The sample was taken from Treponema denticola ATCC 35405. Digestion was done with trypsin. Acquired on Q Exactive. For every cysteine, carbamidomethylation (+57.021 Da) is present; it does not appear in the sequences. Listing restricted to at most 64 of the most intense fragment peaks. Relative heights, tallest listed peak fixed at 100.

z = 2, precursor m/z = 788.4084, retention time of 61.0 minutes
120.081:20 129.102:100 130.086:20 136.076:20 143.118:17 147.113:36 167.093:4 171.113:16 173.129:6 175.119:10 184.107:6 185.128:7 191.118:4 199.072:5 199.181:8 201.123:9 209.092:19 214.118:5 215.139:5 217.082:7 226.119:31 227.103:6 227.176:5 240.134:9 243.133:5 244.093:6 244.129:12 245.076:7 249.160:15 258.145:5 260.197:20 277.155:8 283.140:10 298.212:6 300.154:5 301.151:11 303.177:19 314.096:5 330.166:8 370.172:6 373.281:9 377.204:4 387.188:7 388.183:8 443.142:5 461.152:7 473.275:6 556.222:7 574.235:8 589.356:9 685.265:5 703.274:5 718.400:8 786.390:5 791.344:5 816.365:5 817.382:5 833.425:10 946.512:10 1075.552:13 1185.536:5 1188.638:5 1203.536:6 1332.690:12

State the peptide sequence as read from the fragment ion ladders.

Precursor (2+) at m/z 788.4084: neutral mass 1574.802 Da.

y series | from C-terminus | start H2O + H+ (19.018):
y1 147.113: +128.095 = K
y2 260.197: +113.084 = L/I
y3 373.281: +113.084 = L/I
y5 589.356: +216.075 = a gap that fits D + T, or E + S (order open)
y6 718.400: +129.044 = E
y7 833.425: +115.025 = D
y8 946.512: +113.087 = L/I
y9 1075.552: +129.040 = E
y10 1188.638: +113.086 = L/I
y12 1332.690: +144.052 = a gap that fits G + S (order open)
From the end of the y ladder to the whole peptide (MH+): 243.12 = a gap that fits D + K, or G + W, or R + S (order open)

b series, N-terminal residue first, counted from a proton (1.007):
b2 244.129: +243.122 = a gap that fits D + K, or R + S (order open)
b3 301.151: +57.022 = G
b4 388.183: +87.032 = S
b? 1203.536: +815.353 = an open gap
What is left from the last b ion to MH+ less water: 354.26 = an open gap

These singly charged ions give only part of the sequence: [gap 243.122]GSLELDE[gap 216.075]LLK. L = Leu or Ile.

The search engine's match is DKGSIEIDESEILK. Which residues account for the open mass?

243.122 Da is DK, whose residues add up to 243.122.
216.075 Da is SE, whose residues add up to 216.075.
Calculated mass 1574.804 Da; observed 1574.802 Da.

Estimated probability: 99%
Peak assignments: 147.113 is y1, 260.197 is y2, 373.281 is y3, 589.356 is y5, 718.400 is y6, 833.425 is y7, 946.512 is y8, 1075.552 is y9, 1188.638 is y10, 1332.690 is y12, 244.129 is b2, 301.151 is b3, 388.183 is b4, 1203.536 is b11, 129.102 is y1-H2O, 130.086 is y1-NH3, 226.119 is b2-H2O, 227.103 is b2-NH3, 283.140 is b3-H2O, 370.172 is b4-H2O, 1185.536 is b11-H2O, 240.134 is internal GSI-H2O, 258.145 is internal GSI, 330.166 is internal SIE, 387.188 is internal GSIE, 461.152 is internal DESE